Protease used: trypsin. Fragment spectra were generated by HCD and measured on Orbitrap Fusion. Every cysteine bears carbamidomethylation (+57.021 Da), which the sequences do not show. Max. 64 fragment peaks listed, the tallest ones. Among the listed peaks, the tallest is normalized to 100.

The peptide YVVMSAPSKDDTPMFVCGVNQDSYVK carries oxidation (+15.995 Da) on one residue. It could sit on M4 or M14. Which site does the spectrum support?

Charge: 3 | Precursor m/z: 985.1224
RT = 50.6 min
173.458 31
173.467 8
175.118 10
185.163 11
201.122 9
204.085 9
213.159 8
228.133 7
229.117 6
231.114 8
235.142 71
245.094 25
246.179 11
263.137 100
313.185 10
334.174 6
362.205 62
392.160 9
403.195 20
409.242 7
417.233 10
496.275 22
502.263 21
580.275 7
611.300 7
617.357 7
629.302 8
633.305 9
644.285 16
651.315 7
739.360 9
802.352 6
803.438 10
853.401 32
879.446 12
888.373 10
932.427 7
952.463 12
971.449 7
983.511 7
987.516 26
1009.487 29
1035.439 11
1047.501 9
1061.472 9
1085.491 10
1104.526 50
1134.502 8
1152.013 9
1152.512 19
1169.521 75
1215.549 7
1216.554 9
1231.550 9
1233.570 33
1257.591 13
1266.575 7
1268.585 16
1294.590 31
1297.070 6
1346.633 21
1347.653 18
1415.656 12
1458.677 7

There is a fit between b5 at 580.275, y20++ at 1152.013 and b12 at 1294.590 and M14, and none between b5 at 580.275, y20++ at 1152.013 and b12 at 1294.590 and M4. The modified site is M14, giving YVVMSAPSKDDTPM(+15.99)FVCGVNQDSYVK.

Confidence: 99%
What each peak is: y2 (246.179), y3 (409.242), y4 (496.275), y5 (611.300), y6 (739.360), y7 (853.401), y8 (952.463), y9 (1009.487), y10 (1169.521), y11 (1268.585), y12 (1415.656), y20++ (1152.013), b2 (263.137), b3 (362.205), b5 (580.275), b6 (651.315), b12 (1294.590), b6-H2O (633.305), a2 (235.142), internal-VM (231.114), internal-PM(+15.99) (245.094), internal-PSK (313.185), internal-PM(+15.99)F (392.160), internal-PSKDDT (644.285), y20++ iso1 (1152.512)